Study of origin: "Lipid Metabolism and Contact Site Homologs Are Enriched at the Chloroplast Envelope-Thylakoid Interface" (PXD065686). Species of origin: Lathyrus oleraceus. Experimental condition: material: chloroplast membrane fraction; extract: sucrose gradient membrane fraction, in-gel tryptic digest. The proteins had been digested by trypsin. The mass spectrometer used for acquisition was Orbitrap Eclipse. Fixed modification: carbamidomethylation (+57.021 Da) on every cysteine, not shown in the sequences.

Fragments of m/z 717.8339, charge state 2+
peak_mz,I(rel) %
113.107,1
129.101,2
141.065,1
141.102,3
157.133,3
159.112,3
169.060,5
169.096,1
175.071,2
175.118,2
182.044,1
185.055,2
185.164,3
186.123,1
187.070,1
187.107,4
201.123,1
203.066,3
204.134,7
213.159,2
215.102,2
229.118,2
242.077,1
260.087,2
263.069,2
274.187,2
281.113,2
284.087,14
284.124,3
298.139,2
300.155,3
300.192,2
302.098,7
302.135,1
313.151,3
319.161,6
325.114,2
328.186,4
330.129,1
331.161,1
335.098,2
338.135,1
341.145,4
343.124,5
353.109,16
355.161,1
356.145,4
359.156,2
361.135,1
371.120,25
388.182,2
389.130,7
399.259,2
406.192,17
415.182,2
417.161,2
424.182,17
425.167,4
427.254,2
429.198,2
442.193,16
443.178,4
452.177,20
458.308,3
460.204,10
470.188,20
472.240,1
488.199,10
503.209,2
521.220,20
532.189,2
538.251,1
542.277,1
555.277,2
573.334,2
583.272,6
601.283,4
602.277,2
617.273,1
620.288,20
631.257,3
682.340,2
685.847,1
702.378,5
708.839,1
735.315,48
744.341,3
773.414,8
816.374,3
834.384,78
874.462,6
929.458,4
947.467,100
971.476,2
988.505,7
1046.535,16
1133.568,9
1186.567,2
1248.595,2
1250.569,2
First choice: EGDSVIVDVDSDGK
Confidence: 99%
Molecular formula: C58H95N15O27; Calculated monoisotopic mass: 1433.6522 Da; Precursor error: +0.7 ppm; Intensity explained: 72%; Cleavages seen: 11 of 13; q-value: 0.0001
Interpreted peaks: 129.101 -> y1-H2O | 169.060 -> b2-H2O | 175.071 -> DS-CO internal | 185.055 -> DS-H2O internal | 185.164 -> VI-CO internal | 186.123 -> y2-H2O | 187.070 -> b2 | 187.107 -> y2-NH3 | 203.066 -> DS internal | 204.134 -> y2 | 213.159 -> VI internal | 215.102 -> VD internal | 242.077 -> GDS-H2O internal | 260.087 -> GDS internal | 284.087 -> b3-H2O | 300.192 -> SVI internal | 302.098 -> b3 | 302.135 -> y3-NH3 | 319.161 -> y3 | 328.186 -> IVD internal | 330.129 -> DVD internal | 359.156 -> y7-H2O++ | 361.135 -> a4 | 371.120 -> b4-H2O | 388.182 -> y4-H2O | 389.130 -> b4 | 399.259 -> SVIV internal | 406.192 -> y4 | 417.161 -> DVDS internal | 427.254 -> VIVD internal | 429.198 -> VDVD internal | 460.204 -> a5 | 470.188 -> b5-H2O | 488.199 -> b5 | 503.209 -> y5-H2O | 521.220 -> y5 | 583.272 -> b6-H2O | 601.283 -> b6 | 602.277 -> y6-H2O | 620.288 -> y6 | 682.340 -> b7-H2O | 735.315 -> y7 | 816.374 -> y8-H2O | 834.384 -> y8 | 929.458 -> y9-H2O | 947.467 -> y9 | 1046.535 -> y10 | 1133.568 -> y11 | 1248.595 -> y12
Likely co-fragmented peptide: ALDM[Oxidation]NTAEDAIVR (2+, m/z 717.85): 175.118 -> y1 | 274.187 -> y2 | 300.155 -> b3 | 458.308 -> y4 | 573.334 -> y5 | 702.378 -> y6 | 773.414 -> y7 | 874.462 -> y8 | 988.505 -> y9 | 1250.569 -> y11